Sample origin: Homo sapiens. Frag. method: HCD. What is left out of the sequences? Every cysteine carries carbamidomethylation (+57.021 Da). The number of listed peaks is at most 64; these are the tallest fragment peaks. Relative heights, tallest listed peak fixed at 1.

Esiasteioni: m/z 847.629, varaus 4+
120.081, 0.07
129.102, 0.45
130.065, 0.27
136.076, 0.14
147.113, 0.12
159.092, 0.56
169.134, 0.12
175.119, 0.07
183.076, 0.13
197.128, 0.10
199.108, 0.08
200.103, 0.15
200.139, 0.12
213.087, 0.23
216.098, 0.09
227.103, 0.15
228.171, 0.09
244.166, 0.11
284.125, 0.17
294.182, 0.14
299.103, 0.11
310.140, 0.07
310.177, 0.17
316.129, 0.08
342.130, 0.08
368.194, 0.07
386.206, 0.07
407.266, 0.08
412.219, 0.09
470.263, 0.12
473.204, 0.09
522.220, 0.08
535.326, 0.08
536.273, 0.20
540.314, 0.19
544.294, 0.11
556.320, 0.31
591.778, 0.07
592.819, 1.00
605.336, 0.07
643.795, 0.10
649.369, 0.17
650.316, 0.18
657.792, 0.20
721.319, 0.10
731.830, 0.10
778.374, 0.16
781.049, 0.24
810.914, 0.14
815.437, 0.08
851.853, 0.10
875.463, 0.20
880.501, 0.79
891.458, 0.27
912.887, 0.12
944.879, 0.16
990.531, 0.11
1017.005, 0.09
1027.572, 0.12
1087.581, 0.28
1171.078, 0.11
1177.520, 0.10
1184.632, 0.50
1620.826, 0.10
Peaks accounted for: 129.102 is y1-H2O, 136.076 is immonium Y, 147.113 is y1, 159.092 is immonium W, 169.134 is int(PV-CO), 197.128 is int(PV), 199.108 is int(PE-CO), 200.139 is int(AK), 213.087 is b2, 227.103 is int(PE), 284.125 is b3, 294.182 is int(PPV), 310.177 is y2, 316.129 is int(EW), 342.130 is int(PED), 407.266 is int(PPVI), 412.219 is b4, 535.326 is int(PPVIQ), 536.273 is y4, 540.314 is b5, 544.294 is y9 2+, 591.778 is b10 2+, 592.819 is y10 2+, 649.369 is int(PPVIQN), 650.316 is y5, 778.374 is y6, 851.853 is b14 2+, 891.458 is y7, 944.879 is b16 2+, 990.531 is y8, 1087.581 is y9, 1184.632 is y10
First choice: PDAKKPEDWDEEM(+15.99)DGEWEPPVIQNPEYK
Estimated probability: 99%
Elemental formula: C150H215N35O53S
Monoisotopic mass: 3386.4925 Da
Bond coverage: 16 of 27
Source protein: Calreticulin (CALR, P27797)
Neutral mass: 3386.487 Da
Residues the ladder does not order: P1-D2, P6-D10, E11-D14, G15-E16, W17-E18, P25-E26